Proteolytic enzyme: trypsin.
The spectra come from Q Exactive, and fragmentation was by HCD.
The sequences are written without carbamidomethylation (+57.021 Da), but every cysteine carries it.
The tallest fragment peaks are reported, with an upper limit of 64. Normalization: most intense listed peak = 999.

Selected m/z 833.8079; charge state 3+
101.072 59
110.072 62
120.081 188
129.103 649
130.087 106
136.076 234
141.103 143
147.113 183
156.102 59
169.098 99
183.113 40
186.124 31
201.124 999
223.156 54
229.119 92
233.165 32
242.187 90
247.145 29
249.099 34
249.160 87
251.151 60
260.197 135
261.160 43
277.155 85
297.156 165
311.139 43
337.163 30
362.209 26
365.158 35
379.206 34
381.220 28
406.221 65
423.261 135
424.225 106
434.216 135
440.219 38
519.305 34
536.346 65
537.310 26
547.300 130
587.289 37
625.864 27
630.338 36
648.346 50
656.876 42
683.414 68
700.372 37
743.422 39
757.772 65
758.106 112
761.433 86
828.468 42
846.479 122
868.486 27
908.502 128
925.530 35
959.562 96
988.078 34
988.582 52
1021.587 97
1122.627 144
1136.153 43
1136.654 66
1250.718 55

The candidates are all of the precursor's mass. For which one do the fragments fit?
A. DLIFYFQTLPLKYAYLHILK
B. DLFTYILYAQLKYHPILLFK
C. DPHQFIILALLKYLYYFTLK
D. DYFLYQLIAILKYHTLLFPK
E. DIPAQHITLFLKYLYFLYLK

The answer is E.

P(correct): 99%
Assignments:
101.072  imm. Q
110.072  imm. H
120.081  imm. F
129.103  y(1)-H2O+
130.087  y(1)-NH3+
136.076  imm. Y
141.103  internal-PA-CO
147.113  y(1)+
169.098  internal-PA
201.124  a(2)+
223.156  internal-HI-CO
229.119  b(2)+
233.165  internal-LF-CO
242.187  y(2)-H2O+
249.160  internal-YL-CO
251.151  internal-HI
260.197  y(2)+
261.160  internal-LF
277.155  internal-YL
297.156  internal-PAQ
311.139  internal-YF
337.163  internal-AQH
362.209  internal-TLF
379.206  b(7)-H2O++
423.261  y(3)+
424.225  internal-LYF
434.216  internal-PAQH
440.219  internal-YLY
536.346  y(4)+
537.310  internal-LYFL
547.300  internal-PAQHI
587.289  internal-YLYF
625.864  y(9)++
648.346  internal-PAQHIT
683.414  y(5)+
757.772  y(18)+++
758.106  y(18)+++ isotope
846.479  y(6)+
959.562  y(7)+
988.078  y(15)++
988.582  y(15)++ isotope
1122.627  y(8)+
1136.153  y(18)++
1136.654  y(18)++ isotope
1250.718  y(9)+